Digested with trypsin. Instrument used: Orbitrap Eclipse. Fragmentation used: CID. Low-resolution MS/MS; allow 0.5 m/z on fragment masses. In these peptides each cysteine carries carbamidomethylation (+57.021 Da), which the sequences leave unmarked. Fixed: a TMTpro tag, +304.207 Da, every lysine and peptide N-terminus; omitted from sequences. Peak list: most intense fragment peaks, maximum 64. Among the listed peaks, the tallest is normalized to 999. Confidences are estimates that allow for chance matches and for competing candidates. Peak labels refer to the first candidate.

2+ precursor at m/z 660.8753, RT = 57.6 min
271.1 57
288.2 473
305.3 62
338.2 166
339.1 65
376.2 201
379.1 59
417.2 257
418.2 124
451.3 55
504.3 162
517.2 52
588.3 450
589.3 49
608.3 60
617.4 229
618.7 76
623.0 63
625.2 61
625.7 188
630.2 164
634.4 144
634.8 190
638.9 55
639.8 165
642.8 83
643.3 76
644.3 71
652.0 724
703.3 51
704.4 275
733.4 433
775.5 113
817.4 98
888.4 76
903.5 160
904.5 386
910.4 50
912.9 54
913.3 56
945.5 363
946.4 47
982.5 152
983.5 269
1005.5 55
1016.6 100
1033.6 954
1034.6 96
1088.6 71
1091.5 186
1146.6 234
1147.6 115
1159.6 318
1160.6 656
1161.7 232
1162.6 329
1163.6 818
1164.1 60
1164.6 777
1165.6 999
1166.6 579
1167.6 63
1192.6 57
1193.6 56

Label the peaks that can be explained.
288.2: y2 +LR, 417.2: y3 +E, 704.4: y6 +SAE, 817.4: y7 +L, 888.4: y8 +A, 945.5: y9 +G, 376.2: b1 +A, 504.3: b3 +GA, 775.5: b6 +LSA, 904.5: b7 +E, 1033.6: b8 +E, 1146.6: b9 +L, 271.1: y2-NH3, 1005.5: a8, 617.4: b4 or y5, 652.0: precursor-H2O^2, 946.4: y9 iso1, 1034.6: b8 iso1, 1147.6: b9 iso1

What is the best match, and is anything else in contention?
  AGALSAEELR [secure, 99%]

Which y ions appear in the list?
y2, y3, y6, y7, y8 and y9.